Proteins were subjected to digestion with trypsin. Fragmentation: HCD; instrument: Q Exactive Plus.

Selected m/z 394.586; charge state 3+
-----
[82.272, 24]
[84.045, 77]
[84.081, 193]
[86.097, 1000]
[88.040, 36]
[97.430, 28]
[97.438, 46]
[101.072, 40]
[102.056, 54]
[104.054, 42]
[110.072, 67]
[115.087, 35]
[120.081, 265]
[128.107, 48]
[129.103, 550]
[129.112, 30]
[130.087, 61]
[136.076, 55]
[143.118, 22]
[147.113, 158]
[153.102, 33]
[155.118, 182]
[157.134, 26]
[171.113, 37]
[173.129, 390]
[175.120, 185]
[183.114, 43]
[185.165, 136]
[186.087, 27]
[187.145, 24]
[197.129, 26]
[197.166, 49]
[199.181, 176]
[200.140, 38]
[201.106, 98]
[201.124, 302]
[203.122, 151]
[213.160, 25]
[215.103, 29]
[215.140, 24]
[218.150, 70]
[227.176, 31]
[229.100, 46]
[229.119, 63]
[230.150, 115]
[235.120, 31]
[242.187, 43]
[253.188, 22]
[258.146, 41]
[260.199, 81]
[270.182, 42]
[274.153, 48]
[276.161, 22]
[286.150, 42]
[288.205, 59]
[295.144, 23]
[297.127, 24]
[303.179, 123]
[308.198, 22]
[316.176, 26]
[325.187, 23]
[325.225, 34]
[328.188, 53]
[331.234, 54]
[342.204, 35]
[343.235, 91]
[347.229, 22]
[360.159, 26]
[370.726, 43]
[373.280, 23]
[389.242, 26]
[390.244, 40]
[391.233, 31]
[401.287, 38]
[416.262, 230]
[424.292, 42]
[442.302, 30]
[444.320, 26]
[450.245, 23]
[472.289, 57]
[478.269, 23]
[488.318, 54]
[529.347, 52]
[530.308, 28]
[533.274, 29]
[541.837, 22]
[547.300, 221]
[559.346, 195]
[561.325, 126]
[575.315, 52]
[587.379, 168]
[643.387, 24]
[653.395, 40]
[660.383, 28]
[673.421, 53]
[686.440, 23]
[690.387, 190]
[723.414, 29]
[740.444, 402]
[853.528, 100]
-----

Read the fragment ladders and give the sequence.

Charge 3+ and m/z 394.586 put the neutral mass of the precursor at 1180.736 Da.

y ladder from the C-terminus, baseline water + proton = 19.018:
y1 175.120: +156.102 = R
y2 303.179: +128.059 = Q
y3 416.262: +113.083 = L/I
y4 529.347: +113.085 = L/I
y5 643.387: +114.040 = N
y6 740.444: +97.057 = P
y7 853.528: +113.084 = L/I
Remaining mass between the last y ion and MH+: 328.22 = a gap of unknown composition

b ladder from the N-terminus, baseline proton = 1.007:
b2 201.124: +200.117 = a mass that would fit L/I + S, or T + V
b4 442.302: +241.178 = a mass that would fit K + L/I
b6 653.395: +211.093 = a mass that would fit N + P

Given the precursor mass, the b ion at 201.124 and the y ion at 853.528 break bonds that are 128.10 apart: K

Together the steps give [gap 200.117]KLPNLLQR, with each open stretch written as its mass. I and L are not distinguished.

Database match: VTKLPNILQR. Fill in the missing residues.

200.117 = VT (calculated 200.116)
The peptide's calculated mass is 1180.729 Da.

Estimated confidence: 0.99
Peaks accounted for:
- y1, 175.120
- y2, 303.179
- y3, 416.262
- y4, 529.347
- y5, 643.387
- y6, 740.444
- y6^2, 370.726
- y7, 853.528
- y9^2, 541.837
- b2, 201.124
- b4, 442.302
- b5^2, 270.182
- b6, 653.395
- y2-NH3, 286.150
- y6-NH3, 723.414
- b2-H2O, 183.114
- b4-H2O, 424.292
- a2, 173.129
- LPN internal, 325.187
- TKL-H2O internal, 325.225
- TKL internal, 343.235
- imm. Q-NH3, 84.045
- imm. K-NH3, 84.081
- imm. L/I, 86.097
- imm. Q, 101.072
- imm. R, 129.112